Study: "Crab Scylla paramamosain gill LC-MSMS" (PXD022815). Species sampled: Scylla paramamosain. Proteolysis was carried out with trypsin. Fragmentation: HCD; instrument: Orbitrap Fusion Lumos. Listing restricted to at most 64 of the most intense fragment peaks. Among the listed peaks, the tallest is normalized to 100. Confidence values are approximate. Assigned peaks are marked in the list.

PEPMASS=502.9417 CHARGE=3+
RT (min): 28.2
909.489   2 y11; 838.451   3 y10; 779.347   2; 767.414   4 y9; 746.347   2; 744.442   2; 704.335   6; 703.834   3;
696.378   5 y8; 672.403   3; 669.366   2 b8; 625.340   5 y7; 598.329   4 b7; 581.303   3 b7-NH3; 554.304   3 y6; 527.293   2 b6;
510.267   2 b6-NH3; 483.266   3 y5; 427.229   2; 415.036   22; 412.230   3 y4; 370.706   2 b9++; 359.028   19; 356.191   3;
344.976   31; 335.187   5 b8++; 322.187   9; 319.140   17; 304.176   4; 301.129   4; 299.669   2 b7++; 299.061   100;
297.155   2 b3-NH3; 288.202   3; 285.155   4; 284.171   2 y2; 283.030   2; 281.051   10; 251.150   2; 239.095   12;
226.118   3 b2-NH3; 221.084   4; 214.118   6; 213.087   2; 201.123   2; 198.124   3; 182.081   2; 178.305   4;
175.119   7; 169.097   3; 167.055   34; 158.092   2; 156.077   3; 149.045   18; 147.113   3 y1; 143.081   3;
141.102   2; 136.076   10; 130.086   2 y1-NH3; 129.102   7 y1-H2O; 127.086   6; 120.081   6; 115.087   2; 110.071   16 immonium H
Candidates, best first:
1. [Carbamyl]-KAAAAAAAAAAAAAAGHK, probability 60%
2. K[Carbamyl]AAAAAAAAAAAAAAGHK, probability 25%
Protein match: 60S ribosomal protein L36 (O3P69_003911, A0AAW0UI26)